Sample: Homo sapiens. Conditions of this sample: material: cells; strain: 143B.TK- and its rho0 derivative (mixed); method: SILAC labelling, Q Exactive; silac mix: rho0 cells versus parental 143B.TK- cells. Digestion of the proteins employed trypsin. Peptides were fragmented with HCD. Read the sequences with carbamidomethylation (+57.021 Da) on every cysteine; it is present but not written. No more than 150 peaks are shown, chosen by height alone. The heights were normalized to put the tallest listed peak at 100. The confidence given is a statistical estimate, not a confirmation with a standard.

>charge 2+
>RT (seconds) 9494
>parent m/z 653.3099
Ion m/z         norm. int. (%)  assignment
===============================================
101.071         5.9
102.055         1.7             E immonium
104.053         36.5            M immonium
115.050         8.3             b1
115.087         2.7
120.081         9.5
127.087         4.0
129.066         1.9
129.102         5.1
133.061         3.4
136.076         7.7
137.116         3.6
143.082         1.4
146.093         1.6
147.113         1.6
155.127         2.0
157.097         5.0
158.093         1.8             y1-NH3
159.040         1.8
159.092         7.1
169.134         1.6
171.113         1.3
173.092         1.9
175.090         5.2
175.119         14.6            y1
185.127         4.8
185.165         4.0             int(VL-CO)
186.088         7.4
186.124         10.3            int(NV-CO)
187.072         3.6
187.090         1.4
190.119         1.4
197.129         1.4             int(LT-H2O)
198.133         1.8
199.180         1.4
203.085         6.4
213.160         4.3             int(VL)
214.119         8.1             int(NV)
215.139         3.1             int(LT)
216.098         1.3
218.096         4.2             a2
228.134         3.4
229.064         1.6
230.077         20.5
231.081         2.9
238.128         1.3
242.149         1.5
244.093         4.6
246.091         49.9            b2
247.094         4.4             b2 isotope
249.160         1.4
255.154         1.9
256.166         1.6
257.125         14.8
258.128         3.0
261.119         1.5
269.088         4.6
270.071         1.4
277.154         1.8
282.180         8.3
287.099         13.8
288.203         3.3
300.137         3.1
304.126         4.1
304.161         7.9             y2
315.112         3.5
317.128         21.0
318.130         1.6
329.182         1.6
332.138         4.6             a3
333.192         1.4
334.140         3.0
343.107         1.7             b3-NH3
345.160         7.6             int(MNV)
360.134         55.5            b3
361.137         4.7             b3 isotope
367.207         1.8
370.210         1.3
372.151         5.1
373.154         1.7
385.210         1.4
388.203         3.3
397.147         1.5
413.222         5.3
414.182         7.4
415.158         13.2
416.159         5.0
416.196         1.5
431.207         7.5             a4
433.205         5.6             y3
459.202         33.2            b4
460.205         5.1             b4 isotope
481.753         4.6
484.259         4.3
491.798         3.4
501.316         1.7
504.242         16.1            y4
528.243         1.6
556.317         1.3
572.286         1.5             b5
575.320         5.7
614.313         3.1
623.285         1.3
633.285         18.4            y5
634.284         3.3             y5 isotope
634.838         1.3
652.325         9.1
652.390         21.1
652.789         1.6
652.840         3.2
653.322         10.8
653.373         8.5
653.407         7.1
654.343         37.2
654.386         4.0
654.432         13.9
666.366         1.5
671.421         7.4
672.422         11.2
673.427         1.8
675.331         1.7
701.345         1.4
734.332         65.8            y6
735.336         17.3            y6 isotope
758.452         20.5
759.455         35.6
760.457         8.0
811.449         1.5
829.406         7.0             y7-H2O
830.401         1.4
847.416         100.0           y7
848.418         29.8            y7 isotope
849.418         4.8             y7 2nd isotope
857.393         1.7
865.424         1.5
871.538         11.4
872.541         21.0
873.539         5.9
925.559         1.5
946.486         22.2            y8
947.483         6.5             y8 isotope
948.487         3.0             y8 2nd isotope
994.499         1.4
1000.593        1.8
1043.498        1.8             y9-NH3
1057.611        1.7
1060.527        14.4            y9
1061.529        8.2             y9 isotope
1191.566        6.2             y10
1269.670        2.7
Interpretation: [Carbamyl]-AMNVLTEAEER
Certainty: 99%
Mods: carbamylation on the N-terminus
Mass error: +1.7 ppm
Backbone bonds with an ion: 10 of 10
Measured neutral mass: 1304.605 Da
Residues whose order the peaks leave open: none